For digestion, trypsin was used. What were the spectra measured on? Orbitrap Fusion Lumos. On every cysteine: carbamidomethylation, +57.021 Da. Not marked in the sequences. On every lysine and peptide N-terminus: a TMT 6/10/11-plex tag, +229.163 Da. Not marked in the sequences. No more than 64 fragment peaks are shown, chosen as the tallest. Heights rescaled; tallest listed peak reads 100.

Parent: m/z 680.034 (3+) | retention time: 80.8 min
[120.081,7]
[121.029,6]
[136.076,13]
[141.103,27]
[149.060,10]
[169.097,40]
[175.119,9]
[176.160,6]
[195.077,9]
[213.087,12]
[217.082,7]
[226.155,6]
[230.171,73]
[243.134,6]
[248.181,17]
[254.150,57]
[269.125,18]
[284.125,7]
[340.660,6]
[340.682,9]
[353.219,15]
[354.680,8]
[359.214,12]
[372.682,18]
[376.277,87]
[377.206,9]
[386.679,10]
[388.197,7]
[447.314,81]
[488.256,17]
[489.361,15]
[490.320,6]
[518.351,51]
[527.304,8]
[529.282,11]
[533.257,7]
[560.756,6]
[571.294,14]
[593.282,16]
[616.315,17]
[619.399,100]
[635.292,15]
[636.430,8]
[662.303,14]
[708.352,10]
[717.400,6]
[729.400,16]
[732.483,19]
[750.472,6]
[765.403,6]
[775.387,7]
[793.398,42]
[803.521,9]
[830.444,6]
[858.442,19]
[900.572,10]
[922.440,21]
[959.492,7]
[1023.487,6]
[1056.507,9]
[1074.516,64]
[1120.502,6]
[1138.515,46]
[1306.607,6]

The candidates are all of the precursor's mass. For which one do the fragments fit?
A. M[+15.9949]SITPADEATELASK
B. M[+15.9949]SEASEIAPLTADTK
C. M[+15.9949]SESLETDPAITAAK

C
Matching b and y ions: 2 for A, 3 for B and 14 for C.

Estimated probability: 99%
Identified fragments: int(PA-CO) 141.103, int(PA) 169.097, int(DP) 213.087, int(SE) 217.082, tag ion 230.171, int(LE) 243.134, int(DPA) 284.125, y1 376.277, b1 377.206, y2 447.314, y3 518.351, b3-CH4SO 529.282, b3 593.282, b4-CH4SO 616.315, y4 619.399, b4-H2O 662.303, b5-CH4SO 729.400, y5 732.483, a5 765.403, b5-H2O 775.387, b5 793.398, y6 803.521, b6-CH4SO 858.442, y7 900.572, b6 922.440, b7-CH4SO 959.492, b7 1023.487, b8-CH4SO 1074.516, b8-H2O 1120.502, b8 1138.515, b10 1306.607